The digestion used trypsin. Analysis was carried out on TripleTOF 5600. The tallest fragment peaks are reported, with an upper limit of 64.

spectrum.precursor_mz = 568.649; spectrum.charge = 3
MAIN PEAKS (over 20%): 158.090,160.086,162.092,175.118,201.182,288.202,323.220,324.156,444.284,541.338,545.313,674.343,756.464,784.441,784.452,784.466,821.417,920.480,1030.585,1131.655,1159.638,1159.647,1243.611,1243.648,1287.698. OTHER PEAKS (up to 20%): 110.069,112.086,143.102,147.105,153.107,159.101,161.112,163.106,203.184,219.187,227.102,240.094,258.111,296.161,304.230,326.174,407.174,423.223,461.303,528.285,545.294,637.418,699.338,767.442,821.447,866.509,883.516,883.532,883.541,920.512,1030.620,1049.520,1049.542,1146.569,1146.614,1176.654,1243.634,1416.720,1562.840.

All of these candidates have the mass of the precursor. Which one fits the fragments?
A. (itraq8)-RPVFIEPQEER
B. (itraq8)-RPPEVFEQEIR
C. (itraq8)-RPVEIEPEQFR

Which one? B, (itraq8)-RPPEVFEQEIR.

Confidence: 0.99
What each peak is:
112.09: R-17 immonium
158.09: y1-17
175.12: y1
288.20: y2
324.16: PPE internal
423.22: PPEV internal
528.29: y4-17
541.34: b2-17
545.31: y4
637.42: b3-18
674.34: y5
699.34: PPEVFE internal
756.46: a4
767.44: b4-17
784.47: b4
821.42: y6
866.51: b5-17
883.53: b5
920.48: y7
1030.59: b6
1049.52: y8
1146.57: y9
1159.64: b7
1243.63: y10
1287.70: b8
1416.72: b9